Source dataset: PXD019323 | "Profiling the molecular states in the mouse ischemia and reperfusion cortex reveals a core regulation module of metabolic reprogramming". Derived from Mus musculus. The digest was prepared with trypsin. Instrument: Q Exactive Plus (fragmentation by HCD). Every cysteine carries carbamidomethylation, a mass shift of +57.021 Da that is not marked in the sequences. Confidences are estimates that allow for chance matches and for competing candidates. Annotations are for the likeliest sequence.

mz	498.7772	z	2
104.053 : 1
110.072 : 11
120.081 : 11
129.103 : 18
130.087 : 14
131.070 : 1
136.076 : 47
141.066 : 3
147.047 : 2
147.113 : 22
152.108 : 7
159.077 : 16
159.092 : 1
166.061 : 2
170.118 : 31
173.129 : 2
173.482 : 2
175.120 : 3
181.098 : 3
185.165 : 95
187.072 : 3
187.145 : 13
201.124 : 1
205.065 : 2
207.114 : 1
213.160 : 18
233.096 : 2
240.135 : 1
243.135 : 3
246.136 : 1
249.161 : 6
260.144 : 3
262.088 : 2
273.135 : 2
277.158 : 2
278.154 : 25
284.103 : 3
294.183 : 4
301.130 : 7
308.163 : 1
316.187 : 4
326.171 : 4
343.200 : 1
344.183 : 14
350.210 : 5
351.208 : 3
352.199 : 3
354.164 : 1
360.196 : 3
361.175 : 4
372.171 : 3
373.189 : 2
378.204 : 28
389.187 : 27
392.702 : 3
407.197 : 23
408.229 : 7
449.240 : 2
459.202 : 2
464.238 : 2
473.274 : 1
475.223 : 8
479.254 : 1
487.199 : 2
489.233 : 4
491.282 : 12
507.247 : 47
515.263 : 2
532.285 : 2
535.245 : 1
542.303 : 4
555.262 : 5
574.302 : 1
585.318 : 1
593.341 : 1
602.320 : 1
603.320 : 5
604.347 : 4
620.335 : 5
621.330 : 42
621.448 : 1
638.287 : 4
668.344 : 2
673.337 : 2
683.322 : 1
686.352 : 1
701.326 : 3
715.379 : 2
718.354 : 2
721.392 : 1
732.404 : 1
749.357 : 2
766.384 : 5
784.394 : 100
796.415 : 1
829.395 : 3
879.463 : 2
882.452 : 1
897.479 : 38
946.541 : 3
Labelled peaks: 147.113 [y1 +K] | 278.154 [y2 +M] | 407.197 [y3 +E] | 621.330 [y4 +K[hydroxyisobutyryl]] | 784.394 [y5 +Y] | 392.702 [y5++] | 897.479 [y6 +L] | 449.240 [y6++] | 213.160 [b2 +VL] | 129.103 [y1-H2O] | 130.087 [y1-NH3] | 260.144 [y2-H2O] | 389.187 [y3-H2O] | 603.320 [y4-H2O] | 766.384 [y5-H2O] | 879.463 [y6-H2O] | 185.165 [a2] | 249.161 [internal-LY-CO] | 277.158 [internal-LY] | 316.187 [internal-K[hydroxyisobutyryl]E-CO] | 326.171 [internal-K[hydroxyisobutyryl]E-H2O] | 344.183 [internal-K[hydroxyisobutyryl]E] | 350.210 [internal-YK[hydroxyisobutyryl]-CO] | 378.204 [internal-YK[hydroxyisobutyryl]] | 475.223 [internal-K[hydroxyisobutyryl]EM] | 489.233 [internal-YK[hydroxyisobutyryl]E-H2O] | 507.247 [internal-YK[hydroxyisobutyryl]E] | 620.335 [internal-LYK[hydroxyisobutyryl]E] | 638.287 [internal-YK[hydroxyisobutyryl]EM] | 104.053 [immonium M] | 136.076 [immonium Y]
Top candidate: VLYK[hydroxyisobutyryl]EMK, probability 0.90
Formula: C46H77N9O13S
Calculated monoisotopic mass: 995.5362 Da
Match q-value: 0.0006
Source protein: Transmembrane emp24 domain-containing protein 7 (Tmed7, D3YZZ5)
Protein positions: 84-90
Observed mass: 995.540 Da
Residues whose order the peaks leave open: none